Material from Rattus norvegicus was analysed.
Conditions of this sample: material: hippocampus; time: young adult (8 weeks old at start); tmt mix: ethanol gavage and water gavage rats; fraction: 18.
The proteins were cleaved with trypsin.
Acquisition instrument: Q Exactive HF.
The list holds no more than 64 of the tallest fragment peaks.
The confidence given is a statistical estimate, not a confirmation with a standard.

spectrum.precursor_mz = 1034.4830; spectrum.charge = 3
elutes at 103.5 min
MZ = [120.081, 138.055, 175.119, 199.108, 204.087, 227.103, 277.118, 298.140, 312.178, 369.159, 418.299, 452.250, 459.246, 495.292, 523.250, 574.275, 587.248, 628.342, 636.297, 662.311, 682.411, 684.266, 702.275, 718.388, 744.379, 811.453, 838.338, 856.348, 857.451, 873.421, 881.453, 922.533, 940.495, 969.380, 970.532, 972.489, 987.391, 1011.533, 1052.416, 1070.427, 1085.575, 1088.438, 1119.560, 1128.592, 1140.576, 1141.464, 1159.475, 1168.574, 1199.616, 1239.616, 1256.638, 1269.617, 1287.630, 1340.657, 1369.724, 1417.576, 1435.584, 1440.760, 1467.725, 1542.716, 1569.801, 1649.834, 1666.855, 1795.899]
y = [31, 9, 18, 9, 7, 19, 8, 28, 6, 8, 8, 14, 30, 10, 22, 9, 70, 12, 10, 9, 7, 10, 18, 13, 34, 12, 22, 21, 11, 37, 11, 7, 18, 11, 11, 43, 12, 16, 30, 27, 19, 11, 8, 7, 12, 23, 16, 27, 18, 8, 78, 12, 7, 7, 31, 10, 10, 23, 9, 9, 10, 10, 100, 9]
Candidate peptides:
* [TMTpro]-MC[Trioxidation]DPGMTAFEPEALGNLVEGLDFHR	90%
Theoretical neutral mass: 3100.4265 Da; Explained intensity: 71%; Observed mass: 3100.427 Da; Stretches of unproven order: M1-C2, P4-G5, G20-L21
Assigned peaks:
120.081 immonium F
175.119 y1
199.108 EP-CO internal
227.103 EP internal
277.118 FE internal
298.140 PEA internal
312.178 y2
459.246 y3
574.275 y4
587.248 b2
684.266 b3-H2O
702.275 b3
744.379 y6
838.338 b5-H2O
856.348 b5
873.421 y7
969.380 b6-H2O
972.489 y8
987.391 b6
1070.427 b7-H2O
1085.575 y9
1088.438 b7
1141.464 b8-H2O
1159.475 b8
1199.616 y10
1239.616 y11-NH3
1256.638 y11
1369.724 y12
1417.576 b10-H2O
1435.584 b10
1440.760 y13
1569.801 y14
1649.834 y15-NH3
1666.855 y15
1795.899 y16